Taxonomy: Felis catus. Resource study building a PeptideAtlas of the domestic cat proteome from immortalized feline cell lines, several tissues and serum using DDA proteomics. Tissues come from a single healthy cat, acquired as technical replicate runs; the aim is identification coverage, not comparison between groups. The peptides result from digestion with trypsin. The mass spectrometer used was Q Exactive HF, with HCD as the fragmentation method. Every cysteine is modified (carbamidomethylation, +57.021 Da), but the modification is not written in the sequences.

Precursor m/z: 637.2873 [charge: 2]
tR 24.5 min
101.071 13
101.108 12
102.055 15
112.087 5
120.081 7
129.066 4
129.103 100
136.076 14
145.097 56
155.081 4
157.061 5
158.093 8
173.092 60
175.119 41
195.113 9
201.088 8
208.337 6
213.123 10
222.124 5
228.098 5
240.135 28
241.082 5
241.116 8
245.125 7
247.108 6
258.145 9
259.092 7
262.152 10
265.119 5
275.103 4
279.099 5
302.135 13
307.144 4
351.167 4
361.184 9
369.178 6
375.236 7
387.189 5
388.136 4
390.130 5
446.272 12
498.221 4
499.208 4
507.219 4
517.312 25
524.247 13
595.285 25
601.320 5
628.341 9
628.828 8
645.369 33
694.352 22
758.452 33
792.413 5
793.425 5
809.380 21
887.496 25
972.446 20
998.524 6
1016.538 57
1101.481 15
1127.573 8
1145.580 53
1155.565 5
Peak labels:
- immonium E, 102.06
- immonium R-NH3, 112.09
- immonium Y, 136.08
- a2, 145.10
- b2-H2O, 155.08
- y1-NH3, 158.09
- b2, 173.09
- y1, 175.12
- b3, 302.14
- y3, 361.18
- y4-NH3, 507.22
- y4, 524.25
- y5, 595.29
- y6, 694.35
- y7, 809.38
- y8, 972.45
- y9, 1101.48
Hits:
* TAEYDVAYGER	99%
Modifications: none
Elemental formula: C55H80N14O21
Precursor mass error: -1.7 ppm
Explained intensity: 36%
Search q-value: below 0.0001
From protein: VWFA domain-containing protein (COL6A1, A0ABI8AFY4)
Protein's organism: Felis catus
Observed mass: 1272.560 Da
Further peaks fit a co-eluting peptide: KEEELQAALSR, 2+, precursor 637.34. Ions: b2 258.15, y2 262.15, y3 375.24, b3 387.19, y4 446.27, y5 517.31, y6 645.37, y7 758.45, y8 887.50, y9 1016.54, y10 1145.58